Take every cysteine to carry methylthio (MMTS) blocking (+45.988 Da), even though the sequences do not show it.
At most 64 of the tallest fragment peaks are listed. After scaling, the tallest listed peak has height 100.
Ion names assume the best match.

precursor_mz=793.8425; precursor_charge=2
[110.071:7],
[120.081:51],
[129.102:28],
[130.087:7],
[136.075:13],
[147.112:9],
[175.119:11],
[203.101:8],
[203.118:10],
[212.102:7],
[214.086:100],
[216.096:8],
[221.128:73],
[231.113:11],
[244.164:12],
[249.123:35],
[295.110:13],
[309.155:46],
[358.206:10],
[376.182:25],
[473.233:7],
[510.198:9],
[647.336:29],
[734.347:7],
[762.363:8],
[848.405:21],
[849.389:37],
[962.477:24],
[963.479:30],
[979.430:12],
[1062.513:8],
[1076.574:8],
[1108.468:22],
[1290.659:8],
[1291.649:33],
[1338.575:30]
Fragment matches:
mz,ion
147.112,y(1)
244.164,y(2)
358.206,y(3)
473.233,y(4)
734.347,y(6)
979.430,y(8)
1108.468,y(9)
1338.575,y(11)
249.123,b(2)
129.102,y(1)-H2O
130.087,y(1)-NH3
231.113,b(2)-H2O
221.128,a(2)
120.081,imm F
Top candidate: TFTEEMNNFDNPK
Confidence: high
Modified residues: none; Precursor error: -0.9 ppm; Cleavages seen: 8 of 12; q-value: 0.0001; Neutral mass: 1585.670 Da; Order not fixed by the main ion series: T1-F2, T3-E4, M6-N7, N8-F9

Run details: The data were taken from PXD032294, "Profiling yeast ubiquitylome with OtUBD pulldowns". The biological source of the sample is Saccharomyces cerevisiae. Sample conditions: material: whole cell lysate, affinity pulldown eluate; medium: YPD; time: mid-exponential phase. Proteolytic enzyme: trypsin. Note that the instrument was Q Exactive.